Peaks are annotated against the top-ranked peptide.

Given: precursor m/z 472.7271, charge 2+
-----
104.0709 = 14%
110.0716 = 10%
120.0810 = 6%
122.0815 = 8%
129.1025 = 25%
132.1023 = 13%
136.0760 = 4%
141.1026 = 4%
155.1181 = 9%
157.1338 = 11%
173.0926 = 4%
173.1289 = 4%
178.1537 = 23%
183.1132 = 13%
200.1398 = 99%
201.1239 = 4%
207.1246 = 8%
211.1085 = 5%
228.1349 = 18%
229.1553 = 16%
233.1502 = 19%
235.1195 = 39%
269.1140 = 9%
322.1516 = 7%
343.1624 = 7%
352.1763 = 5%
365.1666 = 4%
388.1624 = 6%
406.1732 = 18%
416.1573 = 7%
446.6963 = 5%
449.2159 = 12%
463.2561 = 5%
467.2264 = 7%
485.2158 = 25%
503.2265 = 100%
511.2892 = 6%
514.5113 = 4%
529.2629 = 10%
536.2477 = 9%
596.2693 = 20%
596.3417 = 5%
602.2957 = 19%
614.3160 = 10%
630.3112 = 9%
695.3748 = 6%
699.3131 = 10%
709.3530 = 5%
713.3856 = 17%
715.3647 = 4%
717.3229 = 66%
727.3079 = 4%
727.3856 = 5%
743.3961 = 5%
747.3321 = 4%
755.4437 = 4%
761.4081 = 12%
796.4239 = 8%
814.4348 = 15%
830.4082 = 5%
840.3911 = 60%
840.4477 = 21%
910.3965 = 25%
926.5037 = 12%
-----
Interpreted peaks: immonium H = 110.0716, immonium Y = 136.0760, a2 = 200.1398, PH-CO internal = 207.1246, b2-NH3 = 211.1085, b2 = 228.1349, PH internal = 235.1195, y2 = 269.1140, PHS internal = 322.1516, b3 = 343.1624, y3-H2O = 388.1624, y3 = 406.1732, DVPH internal = 449.2159, y4-H2O = 485.2158, y4 = 503.2265, y5 = 602.2957, y6-H2O = 699.3131, y6 = 717.3229, y7 = 830.4082
Plausible peptides:
1. NLDVPHSY - very strong, 99%
Molecular formula: C42H61N11O14 | Calculated monoisotopic mass: 943.4399 Da | Mass error: -0.3 ppm | Explained intensity: 49% | Bonds covered: 6 of 7 | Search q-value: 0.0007 | Source protein: Programmed cell death protein 4 (PDCD4, Q53EL6)

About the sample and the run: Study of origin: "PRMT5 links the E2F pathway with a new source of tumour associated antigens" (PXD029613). Source species: Homo sapiens. Sample details: strain: HCT116; material: colon cancer cells. The peptides went into the measurement without being digested by a protease. Recorded on Orbitrap Fusion Lumos.